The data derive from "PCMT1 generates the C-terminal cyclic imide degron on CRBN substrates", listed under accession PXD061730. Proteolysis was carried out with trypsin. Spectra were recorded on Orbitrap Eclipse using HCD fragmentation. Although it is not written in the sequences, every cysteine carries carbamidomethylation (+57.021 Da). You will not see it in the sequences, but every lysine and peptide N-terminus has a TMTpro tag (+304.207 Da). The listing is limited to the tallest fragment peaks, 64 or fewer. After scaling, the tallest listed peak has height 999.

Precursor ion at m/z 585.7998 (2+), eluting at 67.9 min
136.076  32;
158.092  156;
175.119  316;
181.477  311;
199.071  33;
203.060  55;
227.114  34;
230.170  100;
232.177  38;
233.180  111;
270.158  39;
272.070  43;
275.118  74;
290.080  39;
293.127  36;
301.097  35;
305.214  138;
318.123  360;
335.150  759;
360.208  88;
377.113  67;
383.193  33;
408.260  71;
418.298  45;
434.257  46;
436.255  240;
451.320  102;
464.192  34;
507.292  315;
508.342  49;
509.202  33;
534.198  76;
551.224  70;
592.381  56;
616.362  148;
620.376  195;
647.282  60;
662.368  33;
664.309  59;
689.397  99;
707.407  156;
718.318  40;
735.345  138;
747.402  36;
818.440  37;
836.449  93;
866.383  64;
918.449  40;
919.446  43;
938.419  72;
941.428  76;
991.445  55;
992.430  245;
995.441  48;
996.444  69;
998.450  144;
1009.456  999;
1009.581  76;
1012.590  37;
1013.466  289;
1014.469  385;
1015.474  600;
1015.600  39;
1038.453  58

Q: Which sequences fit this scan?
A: MALSECR, probability 99%

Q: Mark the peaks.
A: y1-NH3 at 158.092, y1 at 175.119, whole tag at 305.214, y2-NH3 at 318.123, y2 at 335.150, SEC internal at 377.113, a1 at 408.260, b1 at 436.255, y3 at 464.192, b2 at 507.292, y4-NH3 at 534.198, y4 at 551.224, a3 at 592.381, b3 at 620.376, y5-NH3 at 647.282, y5 at 664.309, b4-H2O at 689.397, b4 at 707.407, y6-NH3 at 718.318, y6 at 735.345, b5-H2O at 818.440, b5 at 836.449

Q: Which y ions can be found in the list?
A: y1, y2, y3, y4, y5 and y6.